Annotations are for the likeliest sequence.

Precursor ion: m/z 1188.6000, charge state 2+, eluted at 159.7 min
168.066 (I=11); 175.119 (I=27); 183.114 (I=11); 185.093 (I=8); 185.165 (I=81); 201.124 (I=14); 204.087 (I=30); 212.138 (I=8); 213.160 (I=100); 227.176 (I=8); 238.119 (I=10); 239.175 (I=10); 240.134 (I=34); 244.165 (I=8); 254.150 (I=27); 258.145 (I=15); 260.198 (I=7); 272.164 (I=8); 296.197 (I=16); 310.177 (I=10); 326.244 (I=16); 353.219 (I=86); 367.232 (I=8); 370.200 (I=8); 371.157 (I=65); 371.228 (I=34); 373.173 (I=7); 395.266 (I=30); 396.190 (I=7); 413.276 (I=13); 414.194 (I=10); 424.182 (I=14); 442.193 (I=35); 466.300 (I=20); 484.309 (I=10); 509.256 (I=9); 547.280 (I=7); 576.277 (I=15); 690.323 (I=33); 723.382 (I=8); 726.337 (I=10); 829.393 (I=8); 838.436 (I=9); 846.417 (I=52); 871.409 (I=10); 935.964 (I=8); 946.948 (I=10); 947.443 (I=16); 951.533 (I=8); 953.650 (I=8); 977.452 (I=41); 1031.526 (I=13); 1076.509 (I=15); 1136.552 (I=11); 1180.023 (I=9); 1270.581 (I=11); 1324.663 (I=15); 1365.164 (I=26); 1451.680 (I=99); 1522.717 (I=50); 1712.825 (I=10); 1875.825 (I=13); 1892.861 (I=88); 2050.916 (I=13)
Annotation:
- 183.114: internal IS-H2O
- 185.093: internal PS
- 185.165: a2
- 201.124: internal IS
- 213.160: b2
- 227.176: internal II
- 240.134: internal EK-H2O
- 258.145: internal EK
- 310.177: y2
- 326.244: b3
- 371.157: internal PSAD
- 395.266: b4-H2O
- 413.276: b4
- 442.193: internal PSADA
- 466.300: b5-H2O
- 484.309: b5
- 576.277: y4
- 690.323: y5
- 726.337: y12++
- 829.393: y7-NH3
- 846.417: y7
- 946.948: y17++
- 947.443: y17++ M+1
- 977.452: y8
- 1076.509: y9
- 1451.680: y12
- 1522.717: y13
- 1875.825: y17-NH3
- 1892.861: y17
- 2050.916: y19
Possible identities:
- VIISAPSADAPMFVMGVNHEKY: strong, 90%
Modified residues: none
Molecular formula: C107H166N26O31S2
Bonds covered: 12 of 21
Source protein: Glyceraldehyde-3-phosphate dehydrogenase (GAPDH, P04406)
Organism: Homo sapiens
Precursor neutral mass: 2375.185 Da
Residues whose order the peaks leave open: V1-I2, P6-D9, P11-F13, G16-V17, H19-E20, K21-Y22

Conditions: Material from Homo sapiens was analysed. Sample conditions: material: colon mucosa biopsy (sigmoid); clinical group: ulcerative colitis (non-inflamed tissue); method: nanoLC C18, Q Exactive Plus, positive DDA, label-free. Fragmentation was done with HCD.